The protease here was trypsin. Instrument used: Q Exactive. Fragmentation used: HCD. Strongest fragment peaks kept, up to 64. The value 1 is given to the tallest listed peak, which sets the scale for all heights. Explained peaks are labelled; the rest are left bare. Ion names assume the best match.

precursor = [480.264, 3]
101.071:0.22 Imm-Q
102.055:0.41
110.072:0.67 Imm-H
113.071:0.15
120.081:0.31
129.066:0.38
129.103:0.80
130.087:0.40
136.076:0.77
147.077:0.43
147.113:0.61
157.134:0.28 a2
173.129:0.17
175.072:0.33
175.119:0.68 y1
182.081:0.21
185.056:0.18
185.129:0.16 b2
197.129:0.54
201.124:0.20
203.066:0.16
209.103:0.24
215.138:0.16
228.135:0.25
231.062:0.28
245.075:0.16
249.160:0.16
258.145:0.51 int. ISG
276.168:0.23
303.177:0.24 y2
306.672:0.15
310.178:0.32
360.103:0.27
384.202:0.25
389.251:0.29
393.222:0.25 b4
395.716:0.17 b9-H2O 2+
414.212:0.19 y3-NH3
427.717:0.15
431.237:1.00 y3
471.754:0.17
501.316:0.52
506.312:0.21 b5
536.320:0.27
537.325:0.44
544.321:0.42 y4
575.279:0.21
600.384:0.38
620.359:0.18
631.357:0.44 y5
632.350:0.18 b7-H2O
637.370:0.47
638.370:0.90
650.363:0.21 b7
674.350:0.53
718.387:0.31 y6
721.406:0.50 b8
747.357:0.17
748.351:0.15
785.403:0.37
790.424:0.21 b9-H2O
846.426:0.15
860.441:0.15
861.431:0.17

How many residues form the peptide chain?
It contains 14 residues.

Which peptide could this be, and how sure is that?
ALAHISGASSIQQR [firm]

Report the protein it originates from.
Nucleolar RNA helicase 2 (LOC423693, A0A8V0ZTR5, Gallus gallus), residues 549 to 562.

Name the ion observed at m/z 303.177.
m/z 303.177: y2, the last 2 residues (QR), charge 1+.